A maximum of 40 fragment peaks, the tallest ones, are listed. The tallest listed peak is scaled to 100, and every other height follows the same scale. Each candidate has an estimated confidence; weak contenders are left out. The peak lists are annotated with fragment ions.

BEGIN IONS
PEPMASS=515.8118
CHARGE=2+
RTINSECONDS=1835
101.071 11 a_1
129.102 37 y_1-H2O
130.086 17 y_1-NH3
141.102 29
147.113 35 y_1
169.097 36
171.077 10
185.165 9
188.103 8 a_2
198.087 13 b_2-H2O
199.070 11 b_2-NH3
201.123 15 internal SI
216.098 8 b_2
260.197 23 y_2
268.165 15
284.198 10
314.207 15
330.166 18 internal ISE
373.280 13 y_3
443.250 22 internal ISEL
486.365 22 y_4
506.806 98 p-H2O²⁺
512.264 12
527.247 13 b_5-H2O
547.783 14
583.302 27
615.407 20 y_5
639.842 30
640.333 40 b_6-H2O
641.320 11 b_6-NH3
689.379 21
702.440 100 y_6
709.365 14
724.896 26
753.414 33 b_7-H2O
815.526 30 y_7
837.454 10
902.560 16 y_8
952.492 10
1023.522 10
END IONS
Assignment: QSISELLIK [confident]
Modifications: none
Formula: C46H83N11O15
Precursor mass error: +2.0 ppm
Backbone bonds with an ion: 8 of 8
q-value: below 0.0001
From protein: Permease YjgP/YjgQ family protein (Amuc_0318, B2UMV4)
Protein positions: 128-136
Taxon: Akkermansia muciniphila
Residues the ladder does not order: none

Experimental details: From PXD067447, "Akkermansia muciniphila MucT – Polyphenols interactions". Source species: Akkermansia muciniphila ATCC BAA-835. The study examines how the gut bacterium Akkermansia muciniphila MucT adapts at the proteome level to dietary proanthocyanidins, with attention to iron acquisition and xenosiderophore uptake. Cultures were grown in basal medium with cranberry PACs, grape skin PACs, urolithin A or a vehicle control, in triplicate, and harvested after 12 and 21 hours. Recorded for this sample: strain: MucT (ATCC BAA-835); material: cells; medium: basal medium; treatment: vehicle control; time: 12 h. Digested with trypsin. How were the spectra acquired? On Orbitrap Exploris 480, using HCD.